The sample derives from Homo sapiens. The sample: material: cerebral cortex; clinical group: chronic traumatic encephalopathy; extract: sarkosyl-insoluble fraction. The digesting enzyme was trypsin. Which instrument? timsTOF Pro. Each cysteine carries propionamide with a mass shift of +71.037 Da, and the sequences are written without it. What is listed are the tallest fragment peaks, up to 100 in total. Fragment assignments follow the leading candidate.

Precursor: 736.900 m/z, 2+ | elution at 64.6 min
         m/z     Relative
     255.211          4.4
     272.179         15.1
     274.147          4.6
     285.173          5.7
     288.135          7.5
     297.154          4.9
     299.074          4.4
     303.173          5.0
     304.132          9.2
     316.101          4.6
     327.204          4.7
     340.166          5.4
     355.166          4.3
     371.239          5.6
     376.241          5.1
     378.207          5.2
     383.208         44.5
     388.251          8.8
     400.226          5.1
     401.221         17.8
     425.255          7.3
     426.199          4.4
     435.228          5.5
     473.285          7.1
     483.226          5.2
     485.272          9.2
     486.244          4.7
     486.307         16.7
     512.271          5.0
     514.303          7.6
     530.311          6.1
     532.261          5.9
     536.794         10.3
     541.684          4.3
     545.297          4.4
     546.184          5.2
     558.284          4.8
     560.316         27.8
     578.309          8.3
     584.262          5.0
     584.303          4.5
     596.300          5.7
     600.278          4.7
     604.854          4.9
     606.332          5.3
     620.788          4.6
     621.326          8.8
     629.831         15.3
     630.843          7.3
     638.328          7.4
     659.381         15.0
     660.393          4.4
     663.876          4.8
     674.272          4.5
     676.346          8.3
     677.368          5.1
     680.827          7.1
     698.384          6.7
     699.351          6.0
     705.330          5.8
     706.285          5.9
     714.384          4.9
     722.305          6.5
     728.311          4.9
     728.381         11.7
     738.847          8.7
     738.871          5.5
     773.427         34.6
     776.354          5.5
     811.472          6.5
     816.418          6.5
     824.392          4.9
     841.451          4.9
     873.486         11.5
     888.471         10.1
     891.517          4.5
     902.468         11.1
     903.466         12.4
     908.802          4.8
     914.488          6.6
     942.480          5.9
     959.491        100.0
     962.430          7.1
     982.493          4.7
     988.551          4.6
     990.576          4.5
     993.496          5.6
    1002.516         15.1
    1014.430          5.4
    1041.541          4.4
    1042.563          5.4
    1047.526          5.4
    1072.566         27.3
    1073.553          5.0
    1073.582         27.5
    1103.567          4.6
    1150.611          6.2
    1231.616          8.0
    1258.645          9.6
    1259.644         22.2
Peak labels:
y2	303.173
y4	473.285
y5	560.316
y6	659.381
y7	773.427
y8	902.468
y9	959.491
y10	1072.566
y10^2	536.794
y11	1258.645
y11^2	629.831
b3	401.221
b4	514.303
y7-H2O^2	378.207
y9-NH3	942.480
y11-NH3^2	621.326
b3-H2O	383.208
b9-H2O	982.493
a4	486.307
precursor-NH3^2	728.381
TW internal	288.135
y8 isotope	903.466
Interpretation: ITWIGENVSGLQR (confidence 99%)
Backbone bonds with an ion: 9 of 12
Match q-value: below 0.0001
Neutral mass: 1471.785 Da
Specificity: one end was not made by the enzyme
Residues the ladder does not order: I1-T2, G10-L11, Q12-R13